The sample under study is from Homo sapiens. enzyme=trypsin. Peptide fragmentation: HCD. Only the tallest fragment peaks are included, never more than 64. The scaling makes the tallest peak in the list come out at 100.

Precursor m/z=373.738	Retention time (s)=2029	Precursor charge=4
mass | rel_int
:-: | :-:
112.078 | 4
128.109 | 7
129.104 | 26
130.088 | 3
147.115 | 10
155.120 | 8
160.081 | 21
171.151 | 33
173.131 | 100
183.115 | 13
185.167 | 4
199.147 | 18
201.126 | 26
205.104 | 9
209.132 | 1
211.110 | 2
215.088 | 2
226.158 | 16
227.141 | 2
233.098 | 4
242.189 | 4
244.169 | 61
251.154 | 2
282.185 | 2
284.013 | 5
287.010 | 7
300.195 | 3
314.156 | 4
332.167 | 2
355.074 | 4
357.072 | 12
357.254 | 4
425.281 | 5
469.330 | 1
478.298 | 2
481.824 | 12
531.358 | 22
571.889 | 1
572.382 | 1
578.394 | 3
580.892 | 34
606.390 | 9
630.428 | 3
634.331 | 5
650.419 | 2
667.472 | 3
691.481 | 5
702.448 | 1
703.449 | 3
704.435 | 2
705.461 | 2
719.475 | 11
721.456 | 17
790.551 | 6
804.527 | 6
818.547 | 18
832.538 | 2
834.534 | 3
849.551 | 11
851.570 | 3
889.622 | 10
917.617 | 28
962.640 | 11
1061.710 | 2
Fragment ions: y1-H2O = 129.104, y1-NH3 = 130.088, y1 = 147.115, a2 = 205.104, b2-H2O = 215.088, y2-H2O = 226.158, y2-NH3 = 227.141, b2 = 233.098, y2 = 244.169, int(TVV-H2O) = 282.185, int(TVV) = 300.195, b3-H2O = 314.156, b3 = 332.167, y3 = 357.254, y7++ = 425.281, int(LKAR) = 469.330, int(ARHL) = 478.298, y8++ = 481.824, y9++ = 531.358, y10-NH3++ = 572.382, y10++ = 580.892, y11++ = 630.428, y5 = 650.419, y6-NH3 = 704.435, y6 = 721.456, y7 = 849.551, y8 = 962.640, y9 = 1061.710
Peptide: MTVVVLKARHLPK [0.99]
Modifications: none; Monoisotopic mass: 1490.9119 Da; Bonds covered: 10 of 12; Species: Homo sapiens